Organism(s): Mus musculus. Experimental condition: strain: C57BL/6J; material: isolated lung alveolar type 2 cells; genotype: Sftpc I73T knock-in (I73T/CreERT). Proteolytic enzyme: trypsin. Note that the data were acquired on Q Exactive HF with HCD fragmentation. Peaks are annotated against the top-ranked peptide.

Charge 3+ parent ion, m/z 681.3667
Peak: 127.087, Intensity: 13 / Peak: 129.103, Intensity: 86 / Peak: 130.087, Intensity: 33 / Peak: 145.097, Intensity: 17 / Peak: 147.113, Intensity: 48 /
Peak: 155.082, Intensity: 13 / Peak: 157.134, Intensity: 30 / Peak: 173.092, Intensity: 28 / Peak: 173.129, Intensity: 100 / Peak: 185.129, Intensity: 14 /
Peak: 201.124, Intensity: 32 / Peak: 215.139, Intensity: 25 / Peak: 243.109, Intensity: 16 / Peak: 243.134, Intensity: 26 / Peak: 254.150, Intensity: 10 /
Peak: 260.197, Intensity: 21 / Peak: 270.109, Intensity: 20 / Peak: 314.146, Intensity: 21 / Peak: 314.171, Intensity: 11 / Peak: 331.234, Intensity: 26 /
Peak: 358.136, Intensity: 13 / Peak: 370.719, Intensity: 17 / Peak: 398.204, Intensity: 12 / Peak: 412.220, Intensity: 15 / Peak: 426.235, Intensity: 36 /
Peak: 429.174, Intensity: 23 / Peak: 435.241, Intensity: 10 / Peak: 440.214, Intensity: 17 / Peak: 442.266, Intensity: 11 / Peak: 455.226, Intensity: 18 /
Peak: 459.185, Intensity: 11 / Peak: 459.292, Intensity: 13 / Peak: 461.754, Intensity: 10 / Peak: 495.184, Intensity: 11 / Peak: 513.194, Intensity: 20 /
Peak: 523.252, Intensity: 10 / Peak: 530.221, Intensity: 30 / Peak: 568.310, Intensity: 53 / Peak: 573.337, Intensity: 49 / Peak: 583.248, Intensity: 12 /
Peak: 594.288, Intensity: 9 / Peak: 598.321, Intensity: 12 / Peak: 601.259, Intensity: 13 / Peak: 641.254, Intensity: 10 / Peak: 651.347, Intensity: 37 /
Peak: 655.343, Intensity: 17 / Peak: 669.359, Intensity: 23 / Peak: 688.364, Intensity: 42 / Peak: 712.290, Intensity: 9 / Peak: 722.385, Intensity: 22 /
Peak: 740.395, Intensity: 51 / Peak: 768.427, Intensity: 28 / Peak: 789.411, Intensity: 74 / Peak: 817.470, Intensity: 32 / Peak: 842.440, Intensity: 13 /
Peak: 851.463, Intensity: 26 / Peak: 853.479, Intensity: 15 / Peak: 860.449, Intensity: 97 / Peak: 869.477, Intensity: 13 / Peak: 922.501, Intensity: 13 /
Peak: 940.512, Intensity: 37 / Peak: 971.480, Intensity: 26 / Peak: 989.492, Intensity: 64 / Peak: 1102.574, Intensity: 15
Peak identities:
147.11 y_1+
260.20 y_2+
331.23 y_3+
459.29 y_4+
573.34 y_5+
688.36 y_6+
789.41 y_7+
860.45 y_8+
989.49 y_9+
1102.57 y_10+
201.12 b_2+
598.32 b_6+
655.34 b_7+
768.43 b_8+
869.48 b_9+
435.24 b_9++
940.51 b_10+
129.10 y_1-H2O+
130.09 y_1-NH3+
442.27 y_4-NH3+
842.44 y_8-H2O+
971.48 y_9-H2O+
851.46 b_9-H2O+
426.24 b_9-H2O++
922.50 b_10-H2O+
461.75 b_10-H2O++
669.36 b_14-NH3++
173.13 a_2+
127.09 internal-GP-CO
145.10 internal-TA-CO
155.08 internal-GP
157.13 internal-AL-CO
173.09 internal-TA
185.13 internal-AL
215.14 internal-LT
243.11 internal-NQ
243.13 internal-LE
270.11 internal-GPD
314.15 internal-NQA
314.17 internal-ALE
358.14 internal-DNQ
398.20 internal-KGPD
429.17 internal-DNQA
459.19 internal-TDNQ
Top hit: TVKGPDGLTALEATDNQAIK
Chance of being right: 0.99
Calculated mass: 2041.0691 Da
Explained intensity: 76%
Cleavages seen: 15 of 19
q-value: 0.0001
Protein match: Myotrophin (Mtpn, P62774)
Residues: 95-114
Protein's organism: Mus musculus
Neutral mass: 2041.078 Da